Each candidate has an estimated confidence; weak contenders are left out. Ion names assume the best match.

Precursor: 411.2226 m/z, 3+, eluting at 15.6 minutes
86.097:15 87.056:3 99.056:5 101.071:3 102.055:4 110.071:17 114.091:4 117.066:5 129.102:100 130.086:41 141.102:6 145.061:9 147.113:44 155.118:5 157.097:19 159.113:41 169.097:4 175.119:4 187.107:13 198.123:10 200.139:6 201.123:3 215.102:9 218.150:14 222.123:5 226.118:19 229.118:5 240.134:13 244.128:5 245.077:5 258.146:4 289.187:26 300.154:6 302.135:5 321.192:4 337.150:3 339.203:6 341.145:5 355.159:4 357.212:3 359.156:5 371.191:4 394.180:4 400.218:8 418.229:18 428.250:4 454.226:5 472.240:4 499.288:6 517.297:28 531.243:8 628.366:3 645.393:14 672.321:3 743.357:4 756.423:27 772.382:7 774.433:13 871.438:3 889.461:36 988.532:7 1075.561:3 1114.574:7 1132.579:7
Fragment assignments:
mz,ion
147.113,y1+ +K
218.150,y2+ +A
289.187,y3+ +A
418.229,y4+ +E
517.297,y5+ +V
645.393,y6+ +K
774.433,y7+ +E
889.461,y8+ +D
988.532,y9+ +V
1075.561,y10+ +S
1132.579,y11+ +G
157.097,b2+ +VG
244.128,b3+ +S
472.240,b9++
130.086,y1-NH3+
200.139,y2-H2O+
201.123,y2-NH3+
400.218,y4-H2O+
499.288,y5-H2O+
628.366,y6-NH3+
756.423,y7-H2O+
1114.574,y11-H2O+
226.118,b3-H2O+
129.102,a2+
117.066,internal GS-CO
145.061,internal GS
159.113,internal SV-CO
169.097,internal SV-H2O
187.107,internal SV
215.102,internal VD
229.118,internal VE
240.134,internal EK-H2O
245.077,internal DE
258.146,internal EK
300.154,internal VEA
302.135,internal SVD
339.203,internal EKV-H2O
357.212,internal EKV
359.156,internal GSVD
371.191,internal VEAA
428.250,internal KVEA
102.055,immonium E
Assignment: VGSVDEKVEAAK
Certainty: confident
Chemical formula: C52H90N14O20 | Residues the ladder does not order: none

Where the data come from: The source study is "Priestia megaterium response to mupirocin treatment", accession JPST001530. Sample: Priestia megaterium NBRC 15308 = ATCC 14581. The sample: strain: NBRC 15308 (ATCC 14581). The protease used was trypsin. These spectra were measured on Q Exactive.